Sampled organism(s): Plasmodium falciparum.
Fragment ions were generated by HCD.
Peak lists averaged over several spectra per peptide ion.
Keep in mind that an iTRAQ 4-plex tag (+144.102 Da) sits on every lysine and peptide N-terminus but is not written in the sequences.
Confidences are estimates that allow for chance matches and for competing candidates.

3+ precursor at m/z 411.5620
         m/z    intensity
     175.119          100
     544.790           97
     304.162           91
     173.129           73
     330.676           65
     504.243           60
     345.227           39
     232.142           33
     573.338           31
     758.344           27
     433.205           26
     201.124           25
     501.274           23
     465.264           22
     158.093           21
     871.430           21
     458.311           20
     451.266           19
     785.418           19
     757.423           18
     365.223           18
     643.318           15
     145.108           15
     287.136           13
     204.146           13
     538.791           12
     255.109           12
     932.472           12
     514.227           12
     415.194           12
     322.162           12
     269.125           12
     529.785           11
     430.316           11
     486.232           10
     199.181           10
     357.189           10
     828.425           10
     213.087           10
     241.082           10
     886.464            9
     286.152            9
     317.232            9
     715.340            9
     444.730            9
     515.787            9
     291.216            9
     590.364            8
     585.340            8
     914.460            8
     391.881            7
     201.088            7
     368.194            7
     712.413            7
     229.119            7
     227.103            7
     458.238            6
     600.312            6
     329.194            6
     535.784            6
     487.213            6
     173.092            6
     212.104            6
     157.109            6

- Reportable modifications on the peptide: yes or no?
  No reportable modification.

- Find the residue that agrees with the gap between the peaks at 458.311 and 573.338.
  Gap of 115.027 observed, consistent with residue mass 115.027 for aspartate (D).

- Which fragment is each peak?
  175.12 [y1], 304.16 [y2], 330.68 [y5^2], 504.24 [y4], 345.23 [b2], 232.14 [b1], 573.34 [b4], 758.34 [y6-NH3], 433.21 [y3], 201.12 [int LD-CO], 501.27 [y8^2], 465.26 [b7^2], 158.09 [y1-NH3], 871.43 [y7-NH3], 458.31 [b3], 365.22 [b5^2], 643.32 [y5-NH3], 145.11 [whole tag], 287.14 [y2-NH3], 204.15 [a1], 415.19 [y3-H2O], 322.16 [y5-NH3^2], 529.79 [b8^2], 430.32 [a3], 486.23 [y4-H2O], 357.19 [int RAE], 286.15 [y2-H2O], 317.23 [a2], 444.73 [y7^2], 201.09 [int AE], 712.41 [b5-NH3], 229.12 [int LD], 487.21 [y4-NH3], 173.09 [int AE-CO], 157.11 [y1-H2O]

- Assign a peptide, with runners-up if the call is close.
  SLLDRAEER
P(correct): 0.99

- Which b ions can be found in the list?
  b1, b2, b3, b4, b5, b7 and b8.

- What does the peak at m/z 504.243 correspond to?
  You are looking at y4 at m/z 504.243, which corresponds to the last 4 residues (AEER), charge 1+.

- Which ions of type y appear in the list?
  y1, y2, y3, y4, y5, y7 and y8.